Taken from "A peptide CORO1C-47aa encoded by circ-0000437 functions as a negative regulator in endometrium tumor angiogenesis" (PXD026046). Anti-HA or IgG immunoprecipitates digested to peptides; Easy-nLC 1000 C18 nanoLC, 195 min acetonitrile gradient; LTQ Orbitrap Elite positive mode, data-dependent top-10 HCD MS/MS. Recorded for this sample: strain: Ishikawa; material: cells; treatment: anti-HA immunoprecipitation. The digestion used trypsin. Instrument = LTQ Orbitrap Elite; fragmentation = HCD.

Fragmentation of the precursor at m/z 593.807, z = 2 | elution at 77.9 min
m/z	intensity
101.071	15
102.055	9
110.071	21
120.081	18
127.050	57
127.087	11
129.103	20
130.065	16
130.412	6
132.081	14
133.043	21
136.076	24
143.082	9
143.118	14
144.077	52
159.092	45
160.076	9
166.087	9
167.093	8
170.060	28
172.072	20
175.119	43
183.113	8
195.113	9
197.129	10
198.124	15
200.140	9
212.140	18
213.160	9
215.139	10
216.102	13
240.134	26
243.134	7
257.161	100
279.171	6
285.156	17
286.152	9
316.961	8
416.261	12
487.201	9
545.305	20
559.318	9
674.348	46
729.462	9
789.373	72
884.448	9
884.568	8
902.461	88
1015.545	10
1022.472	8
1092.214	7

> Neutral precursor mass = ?
Multiplying (m/z − 1.00728) by 2 gives a neutral mass of 1185.599 Da.

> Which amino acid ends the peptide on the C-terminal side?
Arginine, R.

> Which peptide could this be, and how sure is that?
1. [Carbamidomethyl]-NLLDEELQR: 0.90

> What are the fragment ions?
101.071 immonium Q; 102.055 immonium E; 144.077 a1; 172.072 b1; 175.119 y1; 215.139 int. EL-CO; 243.134 int. EL; 257.161 a2; 285.156 b2; 286.152 y2-NH3; 416.261 y3; 487.201 int. LDEE; 545.305 y4; 674.348 y5; 789.373 y6; 902.461 y7; 1015.545 y8

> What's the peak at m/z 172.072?
What appears at m/z 172.072 is b1, namely the first residue (N), charge 1+.